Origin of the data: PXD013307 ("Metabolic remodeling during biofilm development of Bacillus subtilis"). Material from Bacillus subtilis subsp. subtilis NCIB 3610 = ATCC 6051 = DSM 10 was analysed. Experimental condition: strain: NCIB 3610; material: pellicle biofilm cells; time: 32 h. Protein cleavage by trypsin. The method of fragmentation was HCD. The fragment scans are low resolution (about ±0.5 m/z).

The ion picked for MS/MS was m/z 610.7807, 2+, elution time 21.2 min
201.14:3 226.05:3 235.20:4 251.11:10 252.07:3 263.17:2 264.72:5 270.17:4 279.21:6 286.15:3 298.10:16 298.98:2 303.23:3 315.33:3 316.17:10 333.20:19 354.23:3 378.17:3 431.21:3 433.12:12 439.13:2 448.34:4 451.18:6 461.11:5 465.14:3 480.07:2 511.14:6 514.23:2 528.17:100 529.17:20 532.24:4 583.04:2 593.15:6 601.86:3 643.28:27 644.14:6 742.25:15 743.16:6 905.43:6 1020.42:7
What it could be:
#1 EADYVDPQQR [99%]
Elemental formula: C51H77N15O20 | Matched intensity: 68% | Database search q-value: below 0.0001 | Source protein: Polyketide synthase PksJ (pksJ, P40806) | Organism: Bacillus subtilis | Precursor neutral mass: 1219.547 Da | Residues the ladder does not order: E1-A2, Q9-R10
Peak annotations:
303.23 → y2 +QR
431.21 → y3 +Q
528.17 → y4 +P
643.28 → y5 +D
742.25 → y6 +V
905.43 → y7 +Y
1020.42 → y8 +D
201.14 → b2 +EA
316.17 → b3 +D
286.15 → y2-NH3
298.10 → b3-H2O
461.11 → b4-H2O
451.18 → a4
601.86 → precursor-H2O++
529.17 → y4 isotope
644.14 → y5 isotope
743.16 → y6 isotope